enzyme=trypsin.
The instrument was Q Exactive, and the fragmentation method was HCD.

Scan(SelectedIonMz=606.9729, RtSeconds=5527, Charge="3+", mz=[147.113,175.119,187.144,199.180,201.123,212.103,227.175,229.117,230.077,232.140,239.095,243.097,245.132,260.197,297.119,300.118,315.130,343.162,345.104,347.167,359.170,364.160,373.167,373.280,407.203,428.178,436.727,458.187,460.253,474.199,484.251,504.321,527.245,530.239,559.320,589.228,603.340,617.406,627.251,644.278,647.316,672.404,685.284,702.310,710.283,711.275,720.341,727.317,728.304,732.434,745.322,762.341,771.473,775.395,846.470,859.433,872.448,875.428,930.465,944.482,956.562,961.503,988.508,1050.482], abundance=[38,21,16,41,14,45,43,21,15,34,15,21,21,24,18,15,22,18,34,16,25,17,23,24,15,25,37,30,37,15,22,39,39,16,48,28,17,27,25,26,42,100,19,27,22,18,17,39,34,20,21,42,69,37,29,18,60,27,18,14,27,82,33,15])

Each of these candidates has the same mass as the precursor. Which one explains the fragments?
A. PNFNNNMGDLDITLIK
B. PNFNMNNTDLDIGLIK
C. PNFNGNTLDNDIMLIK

C fits best. Matched b and y ions by option: 6 for A, 6 for B and 14 for C.

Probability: 0.99
Peak identities:
y1 147.113
y2 260.197
y3 373.280
y3++ 187.144
y4 504.321
y5 617.406
y6 732.434
y7 846.470
y8 961.503
b2 212.103
b3 359.170
b5 530.239
b6 644.278
b7 745.322
y8-NH3 944.482
b6-NH3 627.251
b7-H2O 727.317
b7-NH3 728.304
LDN internal 343.162
DND internal 345.104
LDND internal 458.187
NDIM internal 474.199